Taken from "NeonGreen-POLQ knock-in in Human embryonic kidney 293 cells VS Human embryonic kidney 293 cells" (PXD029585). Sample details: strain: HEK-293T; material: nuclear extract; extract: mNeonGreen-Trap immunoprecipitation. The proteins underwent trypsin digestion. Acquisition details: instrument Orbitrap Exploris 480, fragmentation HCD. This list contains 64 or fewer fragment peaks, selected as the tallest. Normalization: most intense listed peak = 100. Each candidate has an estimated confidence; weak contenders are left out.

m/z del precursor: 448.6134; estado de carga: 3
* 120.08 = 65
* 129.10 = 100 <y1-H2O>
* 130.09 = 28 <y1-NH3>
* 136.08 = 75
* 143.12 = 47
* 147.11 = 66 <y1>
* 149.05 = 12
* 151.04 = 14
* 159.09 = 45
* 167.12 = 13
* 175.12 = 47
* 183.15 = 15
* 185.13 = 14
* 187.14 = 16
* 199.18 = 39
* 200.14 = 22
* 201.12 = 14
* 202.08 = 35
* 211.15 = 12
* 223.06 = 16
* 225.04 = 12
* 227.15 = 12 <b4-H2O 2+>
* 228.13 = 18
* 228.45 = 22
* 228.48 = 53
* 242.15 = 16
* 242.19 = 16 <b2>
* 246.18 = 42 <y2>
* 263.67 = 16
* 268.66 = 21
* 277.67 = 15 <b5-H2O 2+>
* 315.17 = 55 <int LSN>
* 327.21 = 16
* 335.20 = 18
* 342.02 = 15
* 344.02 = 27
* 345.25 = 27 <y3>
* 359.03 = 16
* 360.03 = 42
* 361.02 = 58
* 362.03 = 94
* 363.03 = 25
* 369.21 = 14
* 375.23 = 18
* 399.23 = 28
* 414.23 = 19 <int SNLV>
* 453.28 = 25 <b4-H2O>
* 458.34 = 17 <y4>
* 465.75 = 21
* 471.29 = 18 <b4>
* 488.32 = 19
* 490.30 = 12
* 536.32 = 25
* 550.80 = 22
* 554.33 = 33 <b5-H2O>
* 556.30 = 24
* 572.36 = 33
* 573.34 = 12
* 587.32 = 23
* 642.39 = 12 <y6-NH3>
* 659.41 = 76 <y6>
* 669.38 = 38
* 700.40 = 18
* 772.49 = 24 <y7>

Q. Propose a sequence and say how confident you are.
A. KIQTTLSNLVVK, almost certain

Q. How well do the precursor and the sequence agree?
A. Theoretical m/z = 448.6134, thus error = 0.0 ppm.